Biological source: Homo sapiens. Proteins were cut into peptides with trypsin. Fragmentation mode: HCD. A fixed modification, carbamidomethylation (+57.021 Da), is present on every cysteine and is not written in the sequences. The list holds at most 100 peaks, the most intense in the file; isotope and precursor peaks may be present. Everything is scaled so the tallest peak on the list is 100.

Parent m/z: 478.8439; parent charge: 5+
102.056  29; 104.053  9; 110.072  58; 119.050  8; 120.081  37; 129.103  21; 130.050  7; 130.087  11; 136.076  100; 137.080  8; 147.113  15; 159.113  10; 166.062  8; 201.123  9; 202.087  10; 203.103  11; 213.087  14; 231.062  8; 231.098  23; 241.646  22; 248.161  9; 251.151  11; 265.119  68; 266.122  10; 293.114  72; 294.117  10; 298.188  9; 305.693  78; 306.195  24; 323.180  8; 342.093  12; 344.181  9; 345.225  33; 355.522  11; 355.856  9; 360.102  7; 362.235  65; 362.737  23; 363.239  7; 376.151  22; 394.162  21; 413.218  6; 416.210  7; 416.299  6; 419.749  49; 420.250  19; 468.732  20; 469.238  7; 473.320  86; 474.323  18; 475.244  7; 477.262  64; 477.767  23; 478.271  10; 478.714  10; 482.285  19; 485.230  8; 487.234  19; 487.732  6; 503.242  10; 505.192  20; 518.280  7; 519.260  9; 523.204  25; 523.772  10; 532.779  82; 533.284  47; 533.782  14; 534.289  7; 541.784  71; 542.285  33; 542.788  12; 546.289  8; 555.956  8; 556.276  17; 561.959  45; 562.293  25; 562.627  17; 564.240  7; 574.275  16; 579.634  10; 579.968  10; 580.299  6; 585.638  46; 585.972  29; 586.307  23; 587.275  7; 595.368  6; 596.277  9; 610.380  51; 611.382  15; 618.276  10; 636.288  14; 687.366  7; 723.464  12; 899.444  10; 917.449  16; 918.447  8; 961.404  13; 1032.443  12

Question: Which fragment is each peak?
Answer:
147.113 → y1
416.299 → y3
473.320 → y4
610.380 → y5
305.693 → y5++
723.464 → y6
362.235 → y6++
419.749 → y7++
541.784 → y9++
518.280 → y13+++
561.959 → y14+++
585.638 → y15+++
293.114 → b2
394.162 → b3
523.204 → b4
636.288 → b5
129.103 → y1-H2O
130.087 → y1-NH3
532.779 → y9-H2O++
376.151 → b3-H2O
505.192 → b4-H2O
618.276 → b5-H2O
596.277 → b10-H2O++
265.119 → a2
475.244 → p-H2O^5
203.103 → int(ET-CO)
213.087 → int(ET-H2O)
231.062 → int(N[Deamidated]D)
231.098 → int(ET)
251.151 → int(IH)
342.093 → int(EN[Deamidated]D-H2O)
344.181 → int(TEL)
360.102 → int(EN[Deamidated]D)
416.210 → int(MRQ)
503.242 → int(MRQS)
102.056 → immonium E
104.053 → immonium M
110.072 → immonium H
136.076 → immonium Y
137.080 → immonium Y iso1
266.122 → a2 iso1
294.117 → b2 iso1
306.195 → y5++ iso1
362.737 → y6++ iso1
363.239 → y6++ iso2
420.250 → y7++ iso1
474.323 → y4 iso1
533.284 → y9-H2O++ iso1
533.782 → y9-H2O++ iso2
542.285 → y9++ iso1
542.788 → y9++ iso2
562.293 → y14+++ iso1
562.627 → y14+++ iso2
585.972 → y15+++ iso1
586.307 → y15+++ iso2
611.382 → y5 iso1

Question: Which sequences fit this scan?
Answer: YETELAMRQSVEN[Deamidated]DIHGLRK (firm)

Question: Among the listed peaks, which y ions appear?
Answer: y1, y3, y4, y5, y6, y7, y9, y13, y14 and y15.